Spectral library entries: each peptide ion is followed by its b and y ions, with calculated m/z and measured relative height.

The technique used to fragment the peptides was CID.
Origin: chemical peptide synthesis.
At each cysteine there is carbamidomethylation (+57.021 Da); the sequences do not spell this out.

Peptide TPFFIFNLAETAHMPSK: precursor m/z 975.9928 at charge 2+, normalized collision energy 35
picco 1345.657: 100 y12
picco 331.198: 90 y3
picco 876.943: 90 y15 2+
picco 771.382: 86 y7
picco 900.424: 66 y8
picco 902.940: 62 b16 2+
picco 1198.589: 62 y11
picco 462.238: 59 y4
picco 606.329: 48 b5
picco 1084.546: 41 y10
picco 670.334: 38 y6
picco 753.397: 38 b6
picco 803.408: 38 y14 2+
picco 859.424: 38 b15 2+
picco 1489.747: 38 b13
picco 493.245: 34 b4
picco 599.798: 34 y11 2+
picco 745.377: 31 b13 2+
picco 1458.741: 31 y13
picco 1620.788: 31 b14
picco 599.297: 28 y5
picco 1180.604: 28 b10
picco 867.440: 24 b7
picco 346.176: 21 b3
picco 673.332: 21 y12 2+
picco 1051.561: 21 b9
picco 1605.809: 21 y14
picco 810.898: 17 b14 2+
picco 925.469: 17 y16 2+
picco 729.874: 14 y13 2+
picco 1352.688: 14 b12
picco 542.776: 10 y10 2+
picco 1281.651: 10 b11
picco 486.234: 7 y9 2+
picco 450.716: 3 y8 2+

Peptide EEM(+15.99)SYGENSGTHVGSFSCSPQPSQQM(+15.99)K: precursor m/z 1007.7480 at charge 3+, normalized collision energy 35
picco 1183.510: 100 y22 2+
picco 734.350: 74 y6
picco 959.461: 43 y8
picco 1308.558: 36 y24 2+
picco 989.941: 34 y18 2+
picco 1090.478: 27 y20 2+
picco 1144.447: 26 b21 2+
picco 1265.042: 22 y23 2+
picco 1046.494: 15 y9
picco 1033.457: 14 y19 2+
picco 961.430: 12 y17 2+
picco 480.234: 11 y8 2+
picco 1382.076: 10 y25 2+
picco 1293.556: 8 y11
picco 764.332: 7 y13 2+
picco 792.843: 7 y14 2+
picco 842.287: 7 b7
picco 523.750: 6 y9 2+
picco 1300.519: 6 b24 2+
picco 1437.559: 6 b13
picco 647.282: 5 y11 2+
picco 910.906: 5 y16 2+
picco 988.375: 5 b18 2+
picco 1155.000: 5 y21 2+
picco 1206.524: 5 y10
picco 550.265: 4 y4
picco 656.223: 4 b5
picco 367.679: 3 y6 2+
picco 422.207: 3 y3
picco 720.816: 3 y12 2+
picco 1080.418: 3 b20 2+
picco 1192.973: 3 b22 2+
picco 1236.489: 3 b23 2+
picco 1728.681: 3 b16
picco 603.766: 2 y10 2+
picco 637.297: 2 y5
picco 862.409: 2 y7
picco 908.360: 2 b17 2+
picco 956.330: 2 b8
picco 1043.362: 2 b9
picco 1100.384: 2 b10
picco 1338.490: 2 b12
picco 1364.548: 2 b25 2+
picco 1440.625: 2 y12
picco 1494.580: 2 b14
picco 1581.612: 2 b15
picco 1584.678: 2 y14
picco 406.128: 1 b3
picco 493.160: 1 b4
picco 719.283: 1 b13 2+
picco 747.794: 1 b14 2+
picco 791.310: 1 b15 2+
picco 864.844: 1 b16 2+
picco 1031.891: 1 b19 2+
picco 1446.597: 1 y26 2+
picco 1815.713: 1 b17

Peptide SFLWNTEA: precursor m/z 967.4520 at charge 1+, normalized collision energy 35
picco 878.404: 100 b7
picco 749.362: 39 b6
picco 620.267: 25 y5
picco 534.271: 24 b4
picco 733.352: 23 y6
picco 648.314: 20 b5
picco 348.192: 5 b3
picco 434.188: 4 y4
picco 880.420: 3 y7

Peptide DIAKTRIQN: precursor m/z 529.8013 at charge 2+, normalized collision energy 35
picco 415.746: 100 y7 2+
picco 472.288: 94 y8 2+
picco 631.352: 90 y5
picco 463.775: 79 b8 2+
picco 830.484: 72 y7
picco 759.447: 33 y6
picco 229.118: 28 b2
picco 380.227: 27 y6 2+
picco 798.483: 16 b7
picco 926.542: 11 b8
picco 300.155: 9 b3
picco 685.399: 9 b6
picco 428.250: 7 b4
picco 261.119: 5 y2
picco 399.745: 4 b7 2+
picco 343.203: 2 b6 2+
picco 374.203: 2 y3
picco 943.568: 2 y8

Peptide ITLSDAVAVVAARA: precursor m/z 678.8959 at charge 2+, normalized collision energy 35
picco 634.372: 100 b13 2+
picco 657.404: 19 y7
picco 487.299: 17 y5
picco 388.230: 12 y4
picco 586.367: 11 y6
picco 870.493: 10 b9
picco 530.282: 9 b5
picco 969.562: 9 b10
picco 756.473: 8 y8
picco 771.425: 7 b8
picco 317.193: 6 y3
picco 1029.569: 6 y11
picco 1040.599: 6 b11
picco 700.388: 5 b7
picco 601.319: 4 b6
picco 622.354: 4 y13 2+
picco 827.510: 4 y9
picco 942.537: 4 y10
picco 1142.653: 4 y12
picco 246.156: 3 y2
picco 1111.636: 3 b12
picco 571.830: 2 y12 2+
picco 215.139: 1 b2
picco 415.255: 1 b4

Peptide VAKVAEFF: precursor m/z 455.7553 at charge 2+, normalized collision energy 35
picco 745.424: 100 b7
picco 740.398: 64 y6
picco 166.086: 49 y1
picco 313.155: 49 y2
picco 598.356: 49 b6
picco 469.313: 25 b5
picco 442.197: 20 y3
picco 373.216: 17 b7 2+
picco 612.303: 17 y5
picco 171.113: 15 b2
picco 811.435: 15 y7
picco 398.276: 9 b4
picco 299.208: 8 b3
picco 513.234: 5 y4
picco 299.682: 2 b6 2+
picco 370.703: 2 y6 2+
picco 406.221: 1 y7 2+

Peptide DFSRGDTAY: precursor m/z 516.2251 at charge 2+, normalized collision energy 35
picco 850.369: 100 b8
picco 182.081: 42 y1
picco 425.688: 28 b8 2+
picco 769.348: 17 y7
picco 779.332: 15 b7
picco 458.712: 8 y8 2+
picco 678.284: 8 b6
picco 253.118: 7 y2
picco 263.103: 6 b2
picco 354.166: 3 y3
picco 506.236: 3 b4
picco 682.315: 2 y6
picco 350.135: 1 b3
picco 390.170: 1 b7 2+
picco 563.257: 1 b5

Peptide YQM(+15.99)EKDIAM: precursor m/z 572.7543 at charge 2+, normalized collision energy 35
picco 498.229: 100 b8 2+
picco 924.413: 78 b7
picco 995.450: 76 b8
picco 853.379: 53 y7
picco 221.095: 27 y2
picco 292.129: 27 b2
picco 462.710: 16 b7 2+
picco 706.344: 13 y6
picco 811.329: 11 b6
picco 439.165: 10 b3
picco 491.223: 10 y8 2+
picco 449.206: 7 y4
picco 696.302: 7 b5
picco 406.168: 4 b6 2+
picco 427.193: 2 y7 2+
picco 334.180: 1 y3

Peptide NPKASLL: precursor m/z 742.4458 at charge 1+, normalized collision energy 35
picco 611.351: 100 b6
picco 531.350: 90 y5
picco 411.235: 18 b4
picco 628.403: 18 y6
picco 498.267: 14 b5
picco 340.198: 7 b3

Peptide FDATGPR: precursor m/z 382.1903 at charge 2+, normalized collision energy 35
picco 501.278: 100 y5
picco 430.241: 56 y4
picco 329.193: 50 y3
picco 263.103: 46 b2
picco 334.140: 19 b3
picco 616.305: 15 y6
picco 272.172: 6 y2
picco 435.187: 6 b4

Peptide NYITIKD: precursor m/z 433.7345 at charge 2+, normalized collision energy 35
picco 589.356: 100 y5
picco 476.271: 39 y4
picco 278.114: 35 b2
picco 391.198: 22 b3
picco 367.216: 14 b6 2+
picco 262.140: 8 y2
picco 375.224: 6 y3
picco 605.329: 6 b5
picco 733.424: 6 b6
picco 376.713: 5 y6 2+
picco 134.045: 4 y1
picco 492.245: 4 b4
picco 752.419: 2 y6

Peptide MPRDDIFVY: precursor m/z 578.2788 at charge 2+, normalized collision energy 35
picco 487.742: 100 b8 2+
picco 875.408: 43 b7
picco 974.476: 41 b8
picco 281.150: 13 y2
picco 438.208: 13 b7 2+
picco 728.340: 12 b6
picco 182.081: 9 y1
picco 428.218: 3 y3
picco 615.255: 2 b5

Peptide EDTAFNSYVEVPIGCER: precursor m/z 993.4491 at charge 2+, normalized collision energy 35
picco 731.350: 100 y6
picco 1255.548: 25 b11
picco 959.461: 15 y8
picco 830.419: 13 y7
picco 1058.530: 11 y9
picco 1221.593: 7 y10
picco 521.214: 5 y4
picco 1156.479: 5 b10
picco 1308.625: 4 y11
picco 928.368: 3 b8
picco 1027.437: 3 b9
picco 1422.668: 3 y12
picco 765.305: 2 b7
picco 1465.685: 2 b13

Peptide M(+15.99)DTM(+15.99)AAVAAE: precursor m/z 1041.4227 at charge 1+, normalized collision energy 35
picco 894.370: 100 b9
picco 752.295: 78 b7
picco 823.332: 69 b8
picco 653.227: 22 b6
picco 582.190: 6 b5
picco 779.360: 4 y8
picco 511.153: 3 b4
picco 678.313: 3 y7
picco 389.203: 2 y4
picco 531.277: 2 y6
picco 364.117: 1 b3
picco 460.240: 1 y5